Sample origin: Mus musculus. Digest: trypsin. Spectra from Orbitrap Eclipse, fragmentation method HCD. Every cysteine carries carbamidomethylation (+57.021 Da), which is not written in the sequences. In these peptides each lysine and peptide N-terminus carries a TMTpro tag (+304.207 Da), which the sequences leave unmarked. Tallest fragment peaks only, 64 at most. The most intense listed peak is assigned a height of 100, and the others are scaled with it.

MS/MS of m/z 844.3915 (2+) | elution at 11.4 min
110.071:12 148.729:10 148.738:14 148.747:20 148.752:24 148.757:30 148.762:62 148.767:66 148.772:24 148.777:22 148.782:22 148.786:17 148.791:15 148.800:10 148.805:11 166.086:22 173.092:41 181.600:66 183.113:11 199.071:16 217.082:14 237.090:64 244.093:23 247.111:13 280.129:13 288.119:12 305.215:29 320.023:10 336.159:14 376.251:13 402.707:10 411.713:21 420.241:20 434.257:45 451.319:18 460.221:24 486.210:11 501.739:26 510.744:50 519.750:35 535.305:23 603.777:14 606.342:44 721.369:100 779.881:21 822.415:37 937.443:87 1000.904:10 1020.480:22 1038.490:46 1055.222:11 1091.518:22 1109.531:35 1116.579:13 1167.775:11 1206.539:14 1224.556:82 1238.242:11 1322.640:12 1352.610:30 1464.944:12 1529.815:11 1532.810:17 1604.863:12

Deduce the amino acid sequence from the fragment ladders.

Precursor m/z = 844.3915, charge = 2+, neutral mass = 1686.768 Da.

Take a proton (1.007) as the start and read the b series from the N-terminus:
b1 434.257: +433.250 = E with the terminal +304.21
b2 535.305: +101.048 = T
b3 606.342: +71.037 = A
b4 721.369: +115.027 = D
b5 822.415: +101.046 = T
b6 937.443: +115.028 = D
b7 1038.490: +101.047 = T
b8 1109.531: +71.041 = A
b9 1224.556: +115.025 = D
b10 1352.610: +128.054 = Q
Remaining mass between the last b ion and MH+ - H2O: 317.16 = an unread stretch

The steps fix ETADTDTADQ{317.16}, where a mass stands for residues that they leave open.

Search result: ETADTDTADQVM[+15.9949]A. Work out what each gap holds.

Gap 317.16 -> VM[+15.9949]A (317.141)
The peptide's calculated mass is 1686.758 Da.

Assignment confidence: firm, 99%
Identified fragments: 173.092 -> y2-64, 237.090 -> y2, 288.119 -> internal TAD, 305.215 -> intact tag, 336.159 -> y3, 434.257 -> b1, 535.305 -> b2, 606.342 -> b3, 721.369 -> b4, 822.415 -> b5, 937.443 -> b6, 1020.480 -> b7-18, 1038.490 -> b7, 1091.518 -> b8-18, 1109.531 -> b8, 1206.539 -> b9-18, 1224.556 -> b9, 1352.610 -> b10